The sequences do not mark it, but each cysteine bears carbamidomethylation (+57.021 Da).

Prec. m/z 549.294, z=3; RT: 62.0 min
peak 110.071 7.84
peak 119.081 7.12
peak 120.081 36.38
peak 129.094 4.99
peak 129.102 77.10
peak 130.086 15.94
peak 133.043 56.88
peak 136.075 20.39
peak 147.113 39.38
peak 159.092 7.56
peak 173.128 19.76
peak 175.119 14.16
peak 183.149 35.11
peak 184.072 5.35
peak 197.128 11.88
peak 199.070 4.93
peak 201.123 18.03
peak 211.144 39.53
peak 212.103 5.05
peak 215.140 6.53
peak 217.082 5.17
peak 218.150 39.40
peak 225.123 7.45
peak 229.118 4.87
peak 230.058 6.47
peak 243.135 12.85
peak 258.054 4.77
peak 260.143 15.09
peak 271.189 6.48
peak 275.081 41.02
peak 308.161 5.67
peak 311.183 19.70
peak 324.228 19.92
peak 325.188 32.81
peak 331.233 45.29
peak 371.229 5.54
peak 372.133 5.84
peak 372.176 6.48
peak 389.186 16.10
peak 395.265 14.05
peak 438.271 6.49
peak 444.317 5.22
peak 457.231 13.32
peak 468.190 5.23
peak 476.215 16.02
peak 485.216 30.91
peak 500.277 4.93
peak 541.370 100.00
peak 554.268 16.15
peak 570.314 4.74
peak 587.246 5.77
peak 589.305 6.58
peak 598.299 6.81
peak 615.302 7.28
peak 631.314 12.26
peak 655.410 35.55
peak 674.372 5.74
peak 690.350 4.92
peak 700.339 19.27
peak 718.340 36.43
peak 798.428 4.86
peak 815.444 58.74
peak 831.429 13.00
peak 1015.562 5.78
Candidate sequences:
1) MKELESLCNPIIAK - uncertain
2) MKELESICNPIIAK - uncertain
The I/L forms fit the peaks equally well.
Precursor neutral mass: 1644.860 Da
Peaks accounted for (top candidate):
- y1, 147.113
- y2, 218.150
- y3, 331.233
- y4, 444.317
- y5, 541.370
- y5²⁺, 271.189
- y6, 655.410
- y7, 815.444
- y9, 1015.562
- b2, 260.143
- b3, 389.186
- b5, 631.314
- b6, 718.340
- b7, 831.429
- y1-H2O, 129.102
- y1-NH3, 130.086
- y2-NH3, 201.123
- b6-H2O, 700.339
- a6, 690.350
- internal-PI-CO, 183.149
- internal-ES-H2O, 199.070
- internal-PI, 211.144
- internal-NP, 212.103
- internal-EL-CO, 215.140
- internal-ES, 217.082
- internal-EL-H2O, 225.123
- internal-EL, 243.135
- internal-CN, 275.081
- internal-PII, 324.228
- internal-NPI, 325.188
- internal-KEL, 371.229
- internal-CNP, 372.133
- internal-ELE, 372.176
- internal-PIIA, 395.265
- internal-NPII, 438.271
- internal-LCNP, 485.216
- imm(C(cam)), 133.043

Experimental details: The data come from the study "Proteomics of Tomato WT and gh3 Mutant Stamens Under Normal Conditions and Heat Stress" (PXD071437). The specimen is from Solanum lycopersicum. Sample conditions: strain: Micro-Tom; material: stamens from 10 mm floral buds. The sample was digested using trypsin. MS instrument: Q Exactive.